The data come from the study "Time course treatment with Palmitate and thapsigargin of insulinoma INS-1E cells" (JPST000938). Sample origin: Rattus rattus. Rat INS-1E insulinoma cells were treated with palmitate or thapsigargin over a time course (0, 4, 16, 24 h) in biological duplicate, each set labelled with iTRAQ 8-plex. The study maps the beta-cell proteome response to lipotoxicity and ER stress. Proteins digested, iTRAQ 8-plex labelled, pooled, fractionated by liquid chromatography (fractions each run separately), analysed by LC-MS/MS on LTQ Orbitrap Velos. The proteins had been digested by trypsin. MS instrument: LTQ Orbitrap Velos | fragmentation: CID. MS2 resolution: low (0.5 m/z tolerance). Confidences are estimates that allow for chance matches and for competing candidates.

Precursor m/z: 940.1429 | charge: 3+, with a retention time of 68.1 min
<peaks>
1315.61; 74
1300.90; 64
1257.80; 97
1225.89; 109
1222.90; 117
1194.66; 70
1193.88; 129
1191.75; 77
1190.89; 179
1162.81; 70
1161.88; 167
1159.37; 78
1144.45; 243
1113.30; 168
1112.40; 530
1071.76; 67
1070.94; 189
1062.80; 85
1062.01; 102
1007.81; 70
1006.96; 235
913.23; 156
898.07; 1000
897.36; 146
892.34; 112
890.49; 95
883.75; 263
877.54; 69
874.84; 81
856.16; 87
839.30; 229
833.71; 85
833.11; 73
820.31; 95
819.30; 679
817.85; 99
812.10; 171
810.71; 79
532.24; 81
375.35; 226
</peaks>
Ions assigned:
819.30	y_11++
883.75	y_12++
1144.45	y_16++
1006.96	y_14++
375.35	y_3+
1070.94	y_15++
1193.88	y_17++
1222.90	b_17++
890.49	b_14-H2O++
532.24	b_4+
1315.61	y_19++
First choice: (ac)-M(ox)DQVM(ox)QFVEPSRQFVK(itraq8)DSIR - good
Calculated monoisotopic mass: 2817.4096 Da; Bonds covered: 8 of 19; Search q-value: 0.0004; Observed mass: 2817.407 Da; Residues whose order the peaks leave open: D2-Q3, F7-V8, P10-D17, S18-R20